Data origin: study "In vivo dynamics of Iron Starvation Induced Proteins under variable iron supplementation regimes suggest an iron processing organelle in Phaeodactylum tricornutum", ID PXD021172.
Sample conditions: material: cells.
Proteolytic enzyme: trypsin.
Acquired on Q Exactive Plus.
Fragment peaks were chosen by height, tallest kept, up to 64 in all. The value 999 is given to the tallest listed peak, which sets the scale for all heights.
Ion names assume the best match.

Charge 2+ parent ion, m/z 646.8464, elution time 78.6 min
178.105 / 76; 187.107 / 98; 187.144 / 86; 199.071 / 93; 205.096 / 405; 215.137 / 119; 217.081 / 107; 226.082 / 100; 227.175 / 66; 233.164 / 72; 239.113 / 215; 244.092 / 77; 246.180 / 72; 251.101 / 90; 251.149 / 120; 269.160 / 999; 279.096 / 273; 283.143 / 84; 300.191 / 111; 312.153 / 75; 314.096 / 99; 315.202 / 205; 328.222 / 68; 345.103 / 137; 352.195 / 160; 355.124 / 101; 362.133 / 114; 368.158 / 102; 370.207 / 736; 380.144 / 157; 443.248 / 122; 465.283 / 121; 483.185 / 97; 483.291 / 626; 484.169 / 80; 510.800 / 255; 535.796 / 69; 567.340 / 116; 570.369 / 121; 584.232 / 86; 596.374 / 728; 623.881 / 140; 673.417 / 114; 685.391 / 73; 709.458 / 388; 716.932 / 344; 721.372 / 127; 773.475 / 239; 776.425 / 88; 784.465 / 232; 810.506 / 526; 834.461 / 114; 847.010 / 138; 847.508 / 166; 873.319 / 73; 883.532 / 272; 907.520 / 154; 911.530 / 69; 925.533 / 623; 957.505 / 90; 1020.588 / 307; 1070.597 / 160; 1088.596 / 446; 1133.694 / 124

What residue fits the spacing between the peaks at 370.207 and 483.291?
The peaks are 113.084 apart, matching leucine or isoleucine (L/I) with residue mass 113.084.

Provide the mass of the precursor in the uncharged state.
Neutral mass = 2 × (m/z − 1.00728) = 1291.678 Da.

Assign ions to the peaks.
y2+ at 269.16; y3+ at 370.21; y5+ at 596.37; y4+ at 483.29; y8+ at 925.53; y7+ at 810.51; y9+ at 1088.60; b2+ at 205.10; y6+ at 709.46; int(YD) at 279.10; int(TH) at 239.11; y3-H2O+ at 352.20; int(YDT) at 380.14; y8-H2O+ at 907.52; int(DTLL) at 443.25; y4-H2O+ at 465.28; y2-H2O+ at 251.15; int(TL) at 215.14; int(YDT-H2O) at 362.13; int(DT) at 217.08; b3+ at 368.16; b4+ at 483.19; int(DT-H2O) at 199.07; int(YD-CO) at 251.10; int(TL-CO) at 187.14; b5+ at 584.23; y9-H2O++ at 535.80; int(TLL) at 328.22; int(LL) at 227.18

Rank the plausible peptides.
GFYDTLLLTHL [99%]

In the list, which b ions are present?
b2, b3, b4 and b5.